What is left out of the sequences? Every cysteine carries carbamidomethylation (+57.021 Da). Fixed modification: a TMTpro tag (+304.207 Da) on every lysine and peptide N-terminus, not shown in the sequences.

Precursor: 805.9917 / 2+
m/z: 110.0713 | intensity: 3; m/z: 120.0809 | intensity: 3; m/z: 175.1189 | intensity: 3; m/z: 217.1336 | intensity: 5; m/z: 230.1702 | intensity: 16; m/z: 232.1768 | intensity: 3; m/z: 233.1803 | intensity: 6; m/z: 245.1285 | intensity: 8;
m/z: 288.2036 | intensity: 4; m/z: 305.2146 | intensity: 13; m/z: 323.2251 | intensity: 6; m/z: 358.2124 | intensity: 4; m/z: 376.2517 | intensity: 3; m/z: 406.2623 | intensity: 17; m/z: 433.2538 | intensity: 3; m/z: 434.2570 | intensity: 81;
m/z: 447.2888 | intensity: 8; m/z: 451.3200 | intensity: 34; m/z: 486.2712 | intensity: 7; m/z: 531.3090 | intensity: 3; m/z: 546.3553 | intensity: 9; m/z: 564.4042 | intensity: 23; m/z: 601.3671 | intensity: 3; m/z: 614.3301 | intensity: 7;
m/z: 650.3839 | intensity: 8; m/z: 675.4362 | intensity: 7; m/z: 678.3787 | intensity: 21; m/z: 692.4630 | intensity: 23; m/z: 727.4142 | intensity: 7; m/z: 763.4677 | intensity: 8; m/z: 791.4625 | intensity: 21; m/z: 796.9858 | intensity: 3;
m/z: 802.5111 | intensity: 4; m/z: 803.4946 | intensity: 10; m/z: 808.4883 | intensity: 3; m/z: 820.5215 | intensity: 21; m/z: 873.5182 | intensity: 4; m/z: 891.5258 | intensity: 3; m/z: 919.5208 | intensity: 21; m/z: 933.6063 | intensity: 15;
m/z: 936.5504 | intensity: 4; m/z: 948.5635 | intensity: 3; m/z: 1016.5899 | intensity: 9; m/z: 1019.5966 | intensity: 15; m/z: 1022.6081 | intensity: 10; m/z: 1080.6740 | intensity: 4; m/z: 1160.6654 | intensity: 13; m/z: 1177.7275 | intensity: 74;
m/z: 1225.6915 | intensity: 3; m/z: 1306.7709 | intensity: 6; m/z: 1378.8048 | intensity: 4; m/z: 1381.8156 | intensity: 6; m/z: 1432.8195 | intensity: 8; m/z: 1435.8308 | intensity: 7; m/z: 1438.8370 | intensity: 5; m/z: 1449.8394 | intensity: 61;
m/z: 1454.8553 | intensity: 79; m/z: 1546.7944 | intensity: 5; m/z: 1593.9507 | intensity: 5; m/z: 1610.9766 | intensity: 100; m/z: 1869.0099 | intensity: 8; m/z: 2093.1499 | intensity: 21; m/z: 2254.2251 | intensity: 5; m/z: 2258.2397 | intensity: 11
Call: EPFLQQLK - 0.99
Mods: only the fixed ones | Share of listed intensity explained: 62% | Cleavages seen: 7 of 7 | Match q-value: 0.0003 | Source protein: Eukaryotic translation initiation factor 3 subunit L (Eif3l, A0A8I5ZLD0) | Location: 495-502 | Taxon: Rattus norvegicus | Precursor neutral mass: 1609.969 Da | Residues the ladder does not order: none
Annotated peaks:
m/z: 110.0713 | intensity: 3 | assignment: ?; m/z: 120.0809 | intensity: 3 | assignment: immonium F; m/z: 175.1189 | intensity: 3 | assignment: ?; m/z: 217.1336 | intensity: 5 | assignment: internal-PF-CO; m/z: 230.1702 | intensity: 16 | assignment: ?; m/z: 232.1768 | intensity: 3 | assignment: ?; m/z: 233.1803 | intensity: 6 | assignment: ?; m/z: 245.1285 | intensity: 8 | assignment: internal-PF;
m/z: 288.2036 | intensity: 4 | assignment: ?; m/z: 305.2146 | intensity: 13 | assignment: tag ion; m/z: 323.2251 | intensity: 6 | assignment: ?; m/z: 358.2124 | intensity: 4 | assignment: internal-PFL; m/z: 376.2517 | intensity: 3 | assignment: ?; m/z: 406.2623 | intensity: 17 | assignment: a1; m/z: 433.2538 | intensity: 3 | assignment: ?; m/z: 434.2570 | intensity: 81 | assignment: b1;
m/z: 447.2888 | intensity: 8 | assignment: ?; m/z: 451.3200 | intensity: 34 | assignment: y1; m/z: 486.2712 | intensity: 7 | assignment: internal-PFLQ; m/z: 531.3090 | intensity: 3 | assignment: b2; m/z: 546.3553 | intensity: 9 | assignment: ?; m/z: 564.4042 | intensity: 23 | assignment: y2; m/z: 601.3671 | intensity: 3 | assignment: ?; m/z: 614.3301 | intensity: 7 | assignment: internal-PFLQQ;
m/z: 650.3839 | intensity: 8 | assignment: a3; m/z: 675.4362 | intensity: 7 | assignment: y3-NH3; m/z: 678.3787 | intensity: 21 | assignment: b3; m/z: 692.4630 | intensity: 23 | assignment: y3; m/z: 727.4142 | intensity: 7 | assignment: internal-PFLQQL; m/z: 763.4677 | intensity: 8 | assignment: a4; m/z: 791.4625 | intensity: 21 | assignment: b4; m/z: 796.9858 | intensity: 3 | assignment: parent-H2O^2+;
m/z: 802.5111 | intensity: 4 | assignment: y4-H2O; m/z: 803.4946 | intensity: 10 | assignment: y4-NH3; m/z: 808.4883 | intensity: 3 | assignment: ?; m/z: 820.5215 | intensity: 21 | assignment: y4; m/z: 873.5182 | intensity: 4 | assignment: ?; m/z: 891.5258 | intensity: 3 | assignment: a5; m/z: 919.5208 | intensity: 21 | assignment: b5; m/z: 933.6063 | intensity: 15 | assignment: y5;
m/z: 936.5504 | intensity: 4 | assignment: ?; m/z: 948.5635 | intensity: 3 | assignment: ?; m/z: 1016.5899 | intensity: 9 | assignment: ?; m/z: 1019.5966 | intensity: 15 | assignment: ?; m/z: 1022.6081 | intensity: 10 | assignment: ?; m/z: 1080.6740 | intensity: 4 | assignment: y6; m/z: 1160.6654 | intensity: 13 | assignment: b7; m/z: 1177.7275 | intensity: 74 | assignment: y7;
m/z: 1225.6915 | intensity: 3 | assignment: ?; m/z: 1306.7709 | intensity: 6 | assignment: ?; m/z: 1378.8048 | intensity: 4 | assignment: ?; m/z: 1381.8156 | intensity: 6 | assignment: ?; m/z: 1432.8195 | intensity: 8 | assignment: ?; m/z: 1435.8308 | intensity: 7 | assignment: ?; m/z: 1438.8370 | intensity: 5 | assignment: ?; m/z: 1449.8394 | intensity: 61 | assignment: ?;
m/z: 1454.8553 | intensity: 79 | assignment: ?; m/z: 1546.7944 | intensity: 5 | assignment: ?; m/z: 1593.9507 | intensity: 5 | assignment: ?; m/z: 1610.9766 | intensity: 100 | assignment: parent; m/z: 1869.0099 | intensity: 8 | assignment: ?; m/z: 2093.1499 | intensity: 21 | assignment: ?; m/z: 2254.2251 | intensity: 5 | assignment: ?; m/z: 2258.2397 | intensity: 11 | assignment: ?

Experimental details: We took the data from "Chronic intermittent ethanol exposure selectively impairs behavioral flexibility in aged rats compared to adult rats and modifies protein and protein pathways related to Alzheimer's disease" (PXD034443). Sample source (organism): Rattus norvegicus. Sample details: material: hippocampus; time: young adult (8 weeks old at start); tmt mix: ethanol gavage and water gavage rats; fraction: 10. Peptides were produced with trypsin as the protease. The mass spectrometer was Q Exactive HF.